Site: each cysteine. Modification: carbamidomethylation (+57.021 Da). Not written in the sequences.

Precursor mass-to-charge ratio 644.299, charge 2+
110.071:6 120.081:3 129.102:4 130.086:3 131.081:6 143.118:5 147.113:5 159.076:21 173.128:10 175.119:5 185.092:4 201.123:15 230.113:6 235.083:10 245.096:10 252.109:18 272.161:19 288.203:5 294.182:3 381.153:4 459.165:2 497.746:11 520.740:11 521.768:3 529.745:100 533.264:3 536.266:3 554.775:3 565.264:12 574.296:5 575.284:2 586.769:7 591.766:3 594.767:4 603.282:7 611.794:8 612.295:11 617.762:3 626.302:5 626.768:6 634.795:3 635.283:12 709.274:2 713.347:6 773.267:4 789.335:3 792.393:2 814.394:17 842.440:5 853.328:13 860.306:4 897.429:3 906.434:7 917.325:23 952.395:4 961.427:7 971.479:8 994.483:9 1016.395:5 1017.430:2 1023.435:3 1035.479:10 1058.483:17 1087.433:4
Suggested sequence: SAAPM(+15.99)TSSSSAFK
Est. probability: 99%
Modified residues: oxidation on M5 | Formula: C53H86N14O21S | Calculated mass: 1286.5813 Da | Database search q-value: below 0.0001 | Observed mass: 1286.583 Da | Residues whose order the peaks leave open: S1-A2, S7-A11
Interpreted peaks: 120.08 [Imm-F]; 129.10 [y1-H2O]; 130.09 [y1-NH3]; 131.08 [a2]; 147.11 [y1]; 159.08 [b2]; 230.11 [b3]; 245.10 [int PM(+15.99)]; 294.18 [y2]; 497.75 [y10-CH4SO++]; 520.74 [y10-H2O++]; 529.75 [y10++]; 533.26 [y11-CH4SO++]; 565.26 [y11++]; 612.30 [prec-CH4SO++]; 713.35 [y7]; 814.39 [y8]; 897.43 [y9-CH4SO]; 961.43 [y9]; 994.48 [y10-CH4SO]; 1058.48 [y10]
Another precursor seems to contribute: NHENEVM(+15.99)ELR (2+, m/z 643.79): 175.12 [y1]; 252.11 [b2]; 288.20 [y2]; 381.15 [b3]; 792.39 [y6]; 906.43 [y7]; 1035.48 [y8]

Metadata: Origin (species): Scophthalmus maximus. Recorded for this sample: material: liver lipid droplets; time: 48 hours post-injection; treatment: PBS injection (control). Protease for the digest: trypsin. Fragmentation: HCD; instrument: Q Exactive HF.